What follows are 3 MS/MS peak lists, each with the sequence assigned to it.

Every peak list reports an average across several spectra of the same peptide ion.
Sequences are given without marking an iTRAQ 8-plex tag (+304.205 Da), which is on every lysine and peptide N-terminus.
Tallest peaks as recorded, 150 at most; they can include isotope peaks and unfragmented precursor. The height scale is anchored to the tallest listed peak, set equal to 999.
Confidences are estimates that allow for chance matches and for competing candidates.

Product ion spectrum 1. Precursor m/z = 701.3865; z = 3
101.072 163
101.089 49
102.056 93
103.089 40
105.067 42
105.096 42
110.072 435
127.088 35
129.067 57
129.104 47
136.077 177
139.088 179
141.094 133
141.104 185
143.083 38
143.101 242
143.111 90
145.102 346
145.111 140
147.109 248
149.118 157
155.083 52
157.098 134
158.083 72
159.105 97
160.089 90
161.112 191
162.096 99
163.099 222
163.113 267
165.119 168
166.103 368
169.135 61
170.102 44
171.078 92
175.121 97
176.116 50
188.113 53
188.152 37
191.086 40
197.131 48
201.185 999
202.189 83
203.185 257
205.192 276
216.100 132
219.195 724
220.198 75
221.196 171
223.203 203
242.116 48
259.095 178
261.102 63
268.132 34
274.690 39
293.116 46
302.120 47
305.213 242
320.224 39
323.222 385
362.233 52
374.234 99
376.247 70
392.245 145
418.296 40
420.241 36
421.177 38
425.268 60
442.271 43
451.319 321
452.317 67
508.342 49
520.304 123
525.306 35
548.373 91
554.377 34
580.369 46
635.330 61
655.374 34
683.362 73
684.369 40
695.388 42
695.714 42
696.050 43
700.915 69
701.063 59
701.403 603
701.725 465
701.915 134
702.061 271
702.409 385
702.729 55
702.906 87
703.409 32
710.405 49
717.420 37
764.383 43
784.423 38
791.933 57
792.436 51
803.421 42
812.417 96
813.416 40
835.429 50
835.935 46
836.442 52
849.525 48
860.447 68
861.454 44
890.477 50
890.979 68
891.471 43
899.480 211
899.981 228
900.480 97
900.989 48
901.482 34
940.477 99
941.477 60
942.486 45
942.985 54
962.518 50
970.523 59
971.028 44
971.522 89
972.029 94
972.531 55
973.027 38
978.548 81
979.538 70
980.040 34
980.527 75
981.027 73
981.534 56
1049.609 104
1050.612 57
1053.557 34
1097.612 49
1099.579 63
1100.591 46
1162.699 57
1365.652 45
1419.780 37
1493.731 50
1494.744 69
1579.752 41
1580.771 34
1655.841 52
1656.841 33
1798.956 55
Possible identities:
  SQYEQLAEQNRK: 90%
Formula: C76[13C]14H148N26[15N]2O29
Peak identities: immonium Q (101.072), immonium E (102.056), immonium Y (136.077), tag ion (305.213), b(1) (392.245), y(4)(2+) (425.268), y(1) (451.319), y(1) isotope (452.317), b(2) (520.304), y(6)(2+) (525.306), a(3) (655.374), b(3) (683.362), b(3) isotope (684.369), p-18(3+) (695.388), p-17(3+) (695.714), p-17(3+) isotope (696.050), y(9)(2+) (710.405), a(4) (784.423), y(10)(2+) (791.933), y(10)(2+) isotope (792.436), b(4) (812.417), b(4) isotope (813.416), y(4) (849.525), b(5) (940.477), b(5) isotope (941.477), b(5) 2nd isotope (942.486), y(5) (978.548), y(5) isotope (979.538), y(5) 2nd isotope (980.527), y(5) 3rd isotope (981.534), y(6) (1049.609), y(6) isotope (1050.612), b(6) (1053.557), y(7) (1162.699), y(9) (1419.780)

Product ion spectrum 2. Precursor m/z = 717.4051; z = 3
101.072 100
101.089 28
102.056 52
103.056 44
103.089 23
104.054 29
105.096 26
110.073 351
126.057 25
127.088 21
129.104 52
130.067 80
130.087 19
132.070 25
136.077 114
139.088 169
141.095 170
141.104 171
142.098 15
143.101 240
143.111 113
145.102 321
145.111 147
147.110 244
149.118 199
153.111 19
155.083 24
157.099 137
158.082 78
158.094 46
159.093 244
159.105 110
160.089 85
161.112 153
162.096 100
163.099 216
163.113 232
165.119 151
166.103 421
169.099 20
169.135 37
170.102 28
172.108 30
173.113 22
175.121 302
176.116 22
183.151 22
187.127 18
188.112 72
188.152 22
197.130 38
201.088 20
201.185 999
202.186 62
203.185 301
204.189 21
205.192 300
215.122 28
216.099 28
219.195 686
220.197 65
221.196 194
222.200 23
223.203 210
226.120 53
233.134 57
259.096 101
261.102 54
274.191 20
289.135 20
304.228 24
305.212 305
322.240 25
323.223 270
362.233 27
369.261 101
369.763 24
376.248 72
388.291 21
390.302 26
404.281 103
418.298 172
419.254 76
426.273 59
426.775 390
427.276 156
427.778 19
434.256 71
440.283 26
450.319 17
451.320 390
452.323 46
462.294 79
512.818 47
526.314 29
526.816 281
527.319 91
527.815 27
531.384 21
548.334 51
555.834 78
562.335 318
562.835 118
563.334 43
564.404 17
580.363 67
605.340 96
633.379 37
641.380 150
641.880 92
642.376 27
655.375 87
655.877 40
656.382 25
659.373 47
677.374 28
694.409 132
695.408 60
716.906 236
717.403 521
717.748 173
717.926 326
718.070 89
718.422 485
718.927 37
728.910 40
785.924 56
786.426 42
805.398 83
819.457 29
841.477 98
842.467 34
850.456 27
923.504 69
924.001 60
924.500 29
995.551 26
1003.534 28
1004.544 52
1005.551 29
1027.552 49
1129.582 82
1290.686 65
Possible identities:
  KDAEAWFNEK: 99%
Formula: C77[13C]21H152N23[15N]3O27
Peak identities: immonium E (102.056), immonium W (159.093), tag ion (305.212), b(1)(2+) (369.261), b(1)(2+) isotope (369.763), b(2)(2+) (426.775), b(2)(2+) isotope (427.276), b(2)(2+) 2nd isotope (427.778), y(1) (451.320), y(1) isotope (452.323), b(3)(2+) (462.294), b(4)(2+) (526.816), b(4)(2+) isotope (527.319), b(4)(2+) 2nd isotope (527.815), b(5)(2+) (562.335), b(5)(2+) isotope (562.835), b(5)(2+) 2nd isotope (563.334), y(2) (580.363), b(6)(2+) (655.375), b(6)(2+) isotope (655.877), b(6)(2+) 2nd isotope (656.382), y(3)-17 (677.374), y(3) (694.409), y(3) isotope (695.408), p(3+) (717.403), p(3+) isotope (717.748), b(7)(2+) (728.910), b(8)(2+) (785.924), b(8)(2+) isotope (786.426), y(4) (841.477), y(4) isotope (842.467), b(9)(2+) (850.456), y(5) (1027.552)

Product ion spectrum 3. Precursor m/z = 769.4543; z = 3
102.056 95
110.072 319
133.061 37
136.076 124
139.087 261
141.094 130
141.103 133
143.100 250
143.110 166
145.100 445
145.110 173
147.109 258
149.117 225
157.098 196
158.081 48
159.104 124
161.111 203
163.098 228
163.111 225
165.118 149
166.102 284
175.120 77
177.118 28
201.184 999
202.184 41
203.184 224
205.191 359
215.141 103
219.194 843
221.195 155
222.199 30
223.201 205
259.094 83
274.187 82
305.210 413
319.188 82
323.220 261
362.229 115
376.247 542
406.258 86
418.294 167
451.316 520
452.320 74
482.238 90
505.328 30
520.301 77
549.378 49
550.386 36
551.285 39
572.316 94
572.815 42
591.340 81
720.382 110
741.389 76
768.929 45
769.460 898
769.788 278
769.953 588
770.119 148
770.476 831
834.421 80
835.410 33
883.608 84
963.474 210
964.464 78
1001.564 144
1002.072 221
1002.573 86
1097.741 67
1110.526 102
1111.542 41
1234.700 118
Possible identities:
  TNAENEFVTIKK: 90%
Formula: C82[13C]21H172N25[15N]3O30
Peak identities: immonium E (102.056), tag ion (305.210), b(1) (406.258), y(1) (451.316), y(1) isotope (452.320), b(2) (520.301), y(4)(2+) (549.378), b(3) (591.340), b(4) (720.382), p(3+) (769.460), p(3+) isotope (769.788), p(3+) 2nd isotope (770.119), b(5) (834.421), b(5) isotope (835.410), y(2) (883.608), b(6) (963.474), b(6) isotope (964.464), y(4) (1097.741), b(7) (1110.526), b(7) isotope (1111.542)

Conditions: The sample comes from Escherichia coli. For these spectra the fragmentation method was HCD.